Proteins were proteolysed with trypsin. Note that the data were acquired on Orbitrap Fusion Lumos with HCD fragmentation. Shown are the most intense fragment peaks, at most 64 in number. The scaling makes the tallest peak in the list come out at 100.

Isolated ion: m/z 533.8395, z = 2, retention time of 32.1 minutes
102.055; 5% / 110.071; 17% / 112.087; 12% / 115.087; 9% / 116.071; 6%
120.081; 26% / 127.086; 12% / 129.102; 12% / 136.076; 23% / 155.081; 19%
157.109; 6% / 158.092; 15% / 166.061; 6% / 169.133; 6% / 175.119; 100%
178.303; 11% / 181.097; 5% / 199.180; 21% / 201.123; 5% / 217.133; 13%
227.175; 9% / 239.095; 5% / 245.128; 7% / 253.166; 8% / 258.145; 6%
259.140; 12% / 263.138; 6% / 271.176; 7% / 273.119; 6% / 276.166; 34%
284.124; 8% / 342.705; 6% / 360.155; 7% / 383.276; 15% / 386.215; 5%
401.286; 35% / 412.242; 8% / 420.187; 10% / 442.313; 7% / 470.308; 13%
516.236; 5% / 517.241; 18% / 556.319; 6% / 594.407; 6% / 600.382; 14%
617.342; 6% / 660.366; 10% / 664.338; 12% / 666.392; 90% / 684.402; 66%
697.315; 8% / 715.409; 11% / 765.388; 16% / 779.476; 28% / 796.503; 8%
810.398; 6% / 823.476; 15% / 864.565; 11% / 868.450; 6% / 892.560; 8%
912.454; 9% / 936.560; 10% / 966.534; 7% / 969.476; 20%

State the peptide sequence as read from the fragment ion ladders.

Precursor neutral mass is 1065.664 Da (m/z 533.8395, charge state 2+).

Beginning at water plus a proton (19.018), read the y ions from the C-terminus:
y1 175.119: +156.101 = R
y3 401.286: +226.167 = a mass that would fit L/I + L/I
y? 684.402: +283.116 = maybe P + W; order not shown
Mass difference, last y ion to MH+: 382.27 = a gap of unknown composition

From a start of one proton (1.007), the b ions read from the N-terminal end:
b2 227.175: +226.168 = a mass that would fit L/I + L/I
b3 383.276: +156.101 = R
b? 666.392: +283.116 = maybe P + W; order not shown
b? 779.476: +113.084 = L/I
b? 892.560: +113.084 = L/I
What remains between the final b ion and the whole peptide (MH+, less water)? 156.10 = R

These singly charged ions give only part of the sequence: <gap 226.168>R<gap 283.116>LLR. Any L could be I.

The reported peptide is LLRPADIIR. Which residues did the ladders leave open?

LL weighs 226.168, for the gap of 226.168.
PAD weighs 283.117, for the gap of 283.116.
Its calculated mass is 1065.666 Da, and the precursor gives 1065.664.

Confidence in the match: good, 95%
Interpreted peaks: y1+ at 175.119; b6+ at 666.392; y6+ at 684.402; y3+ at 401.286; b7+ at 779.476; a2+ at 199.180; y7-NH3+ at 823.476; y1-NH3+ at 158.092; b3+ at 383.276; immonium R-NH3 at 112.087; a8+ at 864.565; y8-NH3+ at 936.560; b2+ at 227.175; b8+ at 892.560; y7-NH3++ at 412.242; int(PAD) at 284.124; y2-NH3+ at 271.176; y6++ at 342.705; y1-H2O+ at 157.109